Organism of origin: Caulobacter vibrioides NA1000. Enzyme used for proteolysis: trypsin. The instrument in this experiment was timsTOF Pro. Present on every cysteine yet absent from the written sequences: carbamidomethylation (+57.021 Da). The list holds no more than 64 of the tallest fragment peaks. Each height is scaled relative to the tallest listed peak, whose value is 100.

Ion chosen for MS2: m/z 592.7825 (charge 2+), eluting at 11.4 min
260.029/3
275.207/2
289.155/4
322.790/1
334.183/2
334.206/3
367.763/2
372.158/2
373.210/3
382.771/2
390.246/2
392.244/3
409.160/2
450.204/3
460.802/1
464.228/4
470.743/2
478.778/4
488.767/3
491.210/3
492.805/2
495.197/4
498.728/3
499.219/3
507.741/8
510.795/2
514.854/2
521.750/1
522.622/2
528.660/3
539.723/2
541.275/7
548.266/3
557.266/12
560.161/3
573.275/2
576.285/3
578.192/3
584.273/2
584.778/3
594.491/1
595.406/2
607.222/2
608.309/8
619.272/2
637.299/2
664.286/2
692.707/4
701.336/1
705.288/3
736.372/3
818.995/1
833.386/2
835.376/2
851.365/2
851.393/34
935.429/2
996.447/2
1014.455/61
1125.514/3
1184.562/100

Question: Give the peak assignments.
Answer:
y(2): 275.207
y(3)-NH3: 373.210
y(8)-H2O++: 498.728
y(8)-NH3++: 499.219
y(9)-H2O++: 548.266
y(9)++: 557.266
prec-NH3++: 584.273
prec-NH3++ isotope: 584.778
y(5): 608.309
b(6): 664.286
y(6): 736.372
y(7)-H2O: 833.386
y(7): 851.393
y(8)-H2O: 996.447
y(8): 1014.455
prec: 1184.562

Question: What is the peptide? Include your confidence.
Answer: AVYDQSMDKK
Probability correct: 99%
Could also be: none found